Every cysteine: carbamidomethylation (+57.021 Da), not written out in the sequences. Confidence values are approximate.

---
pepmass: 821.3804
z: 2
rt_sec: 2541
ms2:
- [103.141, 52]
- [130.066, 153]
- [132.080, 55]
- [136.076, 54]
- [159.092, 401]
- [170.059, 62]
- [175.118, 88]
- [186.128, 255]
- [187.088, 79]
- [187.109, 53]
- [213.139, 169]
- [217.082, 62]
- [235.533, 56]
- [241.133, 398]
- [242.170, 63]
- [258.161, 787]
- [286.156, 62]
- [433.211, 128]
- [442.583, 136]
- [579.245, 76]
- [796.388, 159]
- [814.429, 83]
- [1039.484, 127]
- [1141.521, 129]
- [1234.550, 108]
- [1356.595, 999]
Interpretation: WVSETENSLYGNSR
Confidence: 0.90
Molecular formula: C70H104N20O26
Calculated monoisotopic mass: 1640.7431 Da
Precursor error: +1.9 ppm
Matched intensity: 63%
Bonds covered: 5 of 13
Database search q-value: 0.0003
Residues whose order the peaks leave open: W1-V2, S3-T5, E6-N7, S8-Y10, G11-S13
Ions assigned: 1356.595 y12; 258.161 a2; 159.092 immonium W; 796.388 y7; 433.211 y4; 1039.484 y9; 175.118 y1; 579.245 y5-NH3; 286.156 b2; 217.082 internal-SE; 136.076 immonium Y; 187.109 internal-VS

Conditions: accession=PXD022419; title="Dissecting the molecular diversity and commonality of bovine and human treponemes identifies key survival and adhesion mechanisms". Recorded for this sample: material: cell pellet. Protease: trypsin. Spectra from Q Exactive.